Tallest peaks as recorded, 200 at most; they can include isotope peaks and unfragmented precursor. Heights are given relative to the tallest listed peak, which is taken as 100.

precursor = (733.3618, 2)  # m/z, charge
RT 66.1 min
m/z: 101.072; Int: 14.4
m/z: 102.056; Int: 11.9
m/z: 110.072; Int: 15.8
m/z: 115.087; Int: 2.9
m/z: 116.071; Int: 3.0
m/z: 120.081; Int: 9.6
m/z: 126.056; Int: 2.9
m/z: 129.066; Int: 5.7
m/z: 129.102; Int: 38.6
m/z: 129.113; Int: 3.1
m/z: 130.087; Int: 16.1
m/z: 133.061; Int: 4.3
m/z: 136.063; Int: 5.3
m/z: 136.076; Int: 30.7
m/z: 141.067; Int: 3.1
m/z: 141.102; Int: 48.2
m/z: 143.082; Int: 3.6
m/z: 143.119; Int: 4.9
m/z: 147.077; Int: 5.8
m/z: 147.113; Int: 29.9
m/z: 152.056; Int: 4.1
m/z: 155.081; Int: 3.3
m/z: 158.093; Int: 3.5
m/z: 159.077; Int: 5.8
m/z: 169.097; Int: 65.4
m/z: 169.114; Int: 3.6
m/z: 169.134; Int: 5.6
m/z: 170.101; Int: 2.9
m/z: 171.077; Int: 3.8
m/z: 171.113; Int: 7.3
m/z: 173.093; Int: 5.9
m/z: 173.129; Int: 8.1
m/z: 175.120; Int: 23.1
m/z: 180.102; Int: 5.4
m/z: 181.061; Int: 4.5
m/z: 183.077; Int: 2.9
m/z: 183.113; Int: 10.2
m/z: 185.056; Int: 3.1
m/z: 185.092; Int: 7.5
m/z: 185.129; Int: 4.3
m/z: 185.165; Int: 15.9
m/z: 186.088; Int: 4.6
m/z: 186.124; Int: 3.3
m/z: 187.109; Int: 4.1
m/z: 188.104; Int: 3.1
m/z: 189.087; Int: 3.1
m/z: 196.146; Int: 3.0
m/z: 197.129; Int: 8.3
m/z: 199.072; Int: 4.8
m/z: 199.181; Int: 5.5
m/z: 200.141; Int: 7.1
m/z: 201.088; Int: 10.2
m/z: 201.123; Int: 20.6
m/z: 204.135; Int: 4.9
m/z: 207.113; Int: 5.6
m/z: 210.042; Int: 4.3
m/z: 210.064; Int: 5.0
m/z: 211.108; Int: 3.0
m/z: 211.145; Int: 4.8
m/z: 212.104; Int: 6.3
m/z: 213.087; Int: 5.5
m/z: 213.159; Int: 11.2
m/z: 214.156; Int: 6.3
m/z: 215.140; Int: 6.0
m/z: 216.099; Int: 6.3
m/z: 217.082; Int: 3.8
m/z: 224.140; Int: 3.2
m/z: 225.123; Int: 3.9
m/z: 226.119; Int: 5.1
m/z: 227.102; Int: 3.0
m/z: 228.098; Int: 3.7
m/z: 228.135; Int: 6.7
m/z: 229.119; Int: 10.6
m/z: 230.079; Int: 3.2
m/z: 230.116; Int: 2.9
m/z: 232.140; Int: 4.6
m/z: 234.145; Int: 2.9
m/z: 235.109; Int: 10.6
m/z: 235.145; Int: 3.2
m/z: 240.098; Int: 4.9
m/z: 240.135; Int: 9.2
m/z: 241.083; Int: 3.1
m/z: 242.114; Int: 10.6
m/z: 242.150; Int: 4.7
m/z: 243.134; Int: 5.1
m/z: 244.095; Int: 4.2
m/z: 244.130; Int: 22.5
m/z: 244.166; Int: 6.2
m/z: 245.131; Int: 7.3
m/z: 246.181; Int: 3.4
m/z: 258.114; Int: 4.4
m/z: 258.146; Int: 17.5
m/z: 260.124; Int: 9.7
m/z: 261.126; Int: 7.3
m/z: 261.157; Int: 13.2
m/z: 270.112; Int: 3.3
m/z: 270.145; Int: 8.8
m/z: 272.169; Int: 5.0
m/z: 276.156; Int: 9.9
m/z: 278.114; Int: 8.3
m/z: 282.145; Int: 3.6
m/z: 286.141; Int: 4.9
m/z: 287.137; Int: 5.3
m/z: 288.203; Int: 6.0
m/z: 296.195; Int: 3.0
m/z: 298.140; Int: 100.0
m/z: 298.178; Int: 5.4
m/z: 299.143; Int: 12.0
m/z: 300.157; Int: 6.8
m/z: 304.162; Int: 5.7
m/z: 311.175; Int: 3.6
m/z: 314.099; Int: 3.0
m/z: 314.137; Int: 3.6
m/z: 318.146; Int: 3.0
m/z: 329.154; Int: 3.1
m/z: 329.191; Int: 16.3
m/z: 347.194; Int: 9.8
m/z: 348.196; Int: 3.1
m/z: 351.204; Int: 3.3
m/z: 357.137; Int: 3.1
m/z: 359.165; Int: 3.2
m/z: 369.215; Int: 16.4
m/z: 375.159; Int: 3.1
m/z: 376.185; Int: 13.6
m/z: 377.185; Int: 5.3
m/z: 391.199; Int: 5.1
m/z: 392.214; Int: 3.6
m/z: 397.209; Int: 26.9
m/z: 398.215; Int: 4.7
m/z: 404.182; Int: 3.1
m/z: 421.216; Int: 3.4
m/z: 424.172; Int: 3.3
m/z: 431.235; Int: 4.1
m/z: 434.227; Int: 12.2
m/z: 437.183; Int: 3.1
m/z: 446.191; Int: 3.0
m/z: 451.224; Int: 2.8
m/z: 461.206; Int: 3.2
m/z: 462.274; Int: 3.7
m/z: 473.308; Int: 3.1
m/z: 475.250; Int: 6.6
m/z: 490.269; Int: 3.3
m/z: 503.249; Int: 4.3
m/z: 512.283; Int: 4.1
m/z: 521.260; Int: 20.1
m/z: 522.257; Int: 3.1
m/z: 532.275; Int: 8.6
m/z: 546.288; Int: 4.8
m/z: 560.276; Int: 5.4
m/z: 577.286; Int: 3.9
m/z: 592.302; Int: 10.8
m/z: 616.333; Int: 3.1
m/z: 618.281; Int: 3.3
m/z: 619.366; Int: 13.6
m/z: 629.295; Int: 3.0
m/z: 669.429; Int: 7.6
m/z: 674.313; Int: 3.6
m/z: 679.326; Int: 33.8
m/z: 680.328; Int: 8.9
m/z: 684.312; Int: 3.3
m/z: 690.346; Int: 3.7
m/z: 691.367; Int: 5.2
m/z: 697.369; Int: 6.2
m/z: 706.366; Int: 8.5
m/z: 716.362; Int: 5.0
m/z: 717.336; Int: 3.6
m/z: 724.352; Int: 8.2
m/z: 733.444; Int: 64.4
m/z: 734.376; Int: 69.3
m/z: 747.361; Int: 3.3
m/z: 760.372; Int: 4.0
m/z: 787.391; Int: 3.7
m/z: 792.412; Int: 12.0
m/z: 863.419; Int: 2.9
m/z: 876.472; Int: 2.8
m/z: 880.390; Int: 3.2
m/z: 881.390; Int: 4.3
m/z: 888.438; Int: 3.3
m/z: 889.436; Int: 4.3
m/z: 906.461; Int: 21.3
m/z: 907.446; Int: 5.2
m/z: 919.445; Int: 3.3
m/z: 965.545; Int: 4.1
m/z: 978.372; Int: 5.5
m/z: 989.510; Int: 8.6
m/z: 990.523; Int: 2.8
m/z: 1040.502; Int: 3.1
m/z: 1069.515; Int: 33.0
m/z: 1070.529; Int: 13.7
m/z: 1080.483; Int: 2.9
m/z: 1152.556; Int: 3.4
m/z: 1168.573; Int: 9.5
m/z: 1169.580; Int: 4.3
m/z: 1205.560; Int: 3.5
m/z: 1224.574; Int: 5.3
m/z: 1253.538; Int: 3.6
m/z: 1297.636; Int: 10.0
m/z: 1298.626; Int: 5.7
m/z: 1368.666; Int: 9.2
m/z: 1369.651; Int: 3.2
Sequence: PAEVYNISASSAEK [99%]
Modifications: none; Calculated mass: 1464.7096 Da; Precursor mass error: -0.4 ppm; Backbone bonds with an ion: 13 of 13; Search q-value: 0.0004
Interpreted peaks: b3 (298.140), b2 (169.097), a2 (141.102), y1-H2O (129.102), y7 (679.326), y10 (1069.515), Imm-Y (136.076), y1 (147.113), b4 (397.209), y9 (906.461), internal IS (201.123), y5 (521.260), y2-H2O (258.146), a4 (369.215), y1-NH3 (130.087), y4 (434.227), b3 13C (299.143), y8 (792.412), Imm-E (102.056), y6 (592.302), internal EV (229.119), internal IS-H2O (183.113), internal AE (201.088), y12 (1297.636), y2 (276.156), y3 (347.194), y11 (1168.573), y13 (1368.666), y7 13C (680.328), a3 (270.145), a5 (532.275), internal YN (278.114), parent-H2O²⁺ (724.352), internal IS-CO (173.129), internal NI-CO (200.141), internal AEV (300.157), internal NI (228.135), internal AE-CO (173.093), internal SA (159.077), b5 (560.276), internal VYN (377.185), internal YNI (391.199), b4 13C (398.215), y11 13C (1169.580), y5-H2O (503.249), y9-NH3 (889.436), b7 (787.391), internal AEV-H2O (282.145), b6 (674.313), y9-H2O (888.438), internal VYNI (490.269), internal SA-H2O (141.067), y3 13C (348.196), internal EV-H2O (211.108), b2 13C (170.101), internal AE-H2O (183.077)

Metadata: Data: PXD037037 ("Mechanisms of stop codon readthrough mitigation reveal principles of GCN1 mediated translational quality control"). The study's record names Caenorhabditis elegans and Homo sapiens. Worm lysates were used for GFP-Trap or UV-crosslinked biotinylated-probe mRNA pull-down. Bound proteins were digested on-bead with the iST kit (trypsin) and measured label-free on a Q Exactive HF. Enzyme used for proteolysis: trypsin. Instrument: Q Exactive HF (fragmentation by HCD).